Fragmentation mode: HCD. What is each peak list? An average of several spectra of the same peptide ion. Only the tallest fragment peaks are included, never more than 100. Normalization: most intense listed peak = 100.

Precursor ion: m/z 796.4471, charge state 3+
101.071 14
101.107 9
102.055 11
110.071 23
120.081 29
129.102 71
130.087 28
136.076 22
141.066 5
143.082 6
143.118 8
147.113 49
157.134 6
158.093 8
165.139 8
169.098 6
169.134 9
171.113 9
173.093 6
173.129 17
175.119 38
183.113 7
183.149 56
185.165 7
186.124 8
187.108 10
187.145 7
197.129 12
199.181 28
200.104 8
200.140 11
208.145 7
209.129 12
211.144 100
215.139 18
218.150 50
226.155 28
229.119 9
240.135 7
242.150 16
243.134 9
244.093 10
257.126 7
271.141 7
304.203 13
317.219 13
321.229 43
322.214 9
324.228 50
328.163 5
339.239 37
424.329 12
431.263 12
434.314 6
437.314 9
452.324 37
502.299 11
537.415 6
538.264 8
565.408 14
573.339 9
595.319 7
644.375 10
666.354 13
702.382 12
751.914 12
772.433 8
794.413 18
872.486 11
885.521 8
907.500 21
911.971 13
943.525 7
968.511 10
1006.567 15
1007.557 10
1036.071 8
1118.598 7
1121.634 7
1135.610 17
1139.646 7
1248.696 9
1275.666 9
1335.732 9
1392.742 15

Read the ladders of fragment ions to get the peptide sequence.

The precursor has m/z 796.4471 and charge 3+, which gives a neutral mass of 2386.319 Da.

y ladder (C-terminus first), start = water + proton (19.018):
y1 147.113: +128.095 = K
y2 218.150: +71.037 = A
y3 317.219: +99.069 = V
y4 431.263: +114.044 = N
y5 502.299: +71.036 = A
y6 573.339: +71.040 = A
y7 644.375: +71.036 = A
y8 772.433: +128.058 = Q
y9 885.521: +113.088 = L/I
y11 1135.610: +250.089 = a gap that fits C + F, or S + Y (order open)
y12 1248.696: +113.086 = L/I
y13 1335.732: +87.036 = S
y14 1392.742: +57.010 = G
From: last y ion; to: whole peptide (MH+); difference: 994.58 = an unread stretch

b series from the N-terminal end, starting value H+ (1.007):
b2 226.155: +225.148 = a gap that fits K + P (order open)
b3 339.239: +113.084 = L/I
b4 452.324: +113.085 = L/I
b5 565.408: +113.084 = L/I
b? 1139.646: +574.238 = an unread stretch

Joining the ladders at b 565.408 and y 1392.742: 430.18 = an unread stretch

Together the steps give <gap 225.148>LLL<gap 430.18>GSL<gap 250.089>LQAAANVAK, with each open stretch written as its mass. Each L may be isoleucine.

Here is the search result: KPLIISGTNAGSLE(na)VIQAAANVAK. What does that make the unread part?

The gap of 225.148 is KP, calculated 225.148.
The gap of 430.18 is SGTNA, calculated 430.181.
The gap of 250.089 is E(na)V, calculated 250.093.
Total: 2386.320 Da calculated, 2386.319 Da from the precursor.

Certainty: 98%
Identified fragments:
147.113 y1
218.150 y2
317.219 y3
431.263 y4
502.299 y5
573.339 y6
644.375 y7
772.433 y8
885.521 y9
1135.610 y11
1248.696 y12
1335.732 y13
1392.742 y14
911.971 y19^2
968.511 y20^2
226.155 b2
339.239 b3
452.324 b4
565.408 b5
1139.646 b12
702.382 b14^2
751.914 b15^2
872.486 b17^2
943.525 b19^2
1036.071 b21^2
129.102 y1-18
130.087 y1-17
200.140 y2-18
208.145 b2-18
209.129 b2-17
321.229 b3-18
322.214 b3-17
434.314 b4-18
1121.634 b12-18
101.107 a1
424.329 a4
537.415 a5
143.082 int. AA
143.118 int. VA-28
171.113 int. VA
183.149 int. PL-28
200.104 int. QA
211.144 int. PL
242.150 int. IQ
257.126 int. AAN
271.141 int. QAA
324.228 int. PLI
328.163 int. AAAN
437.314 int. PLII
101.071 Q immonium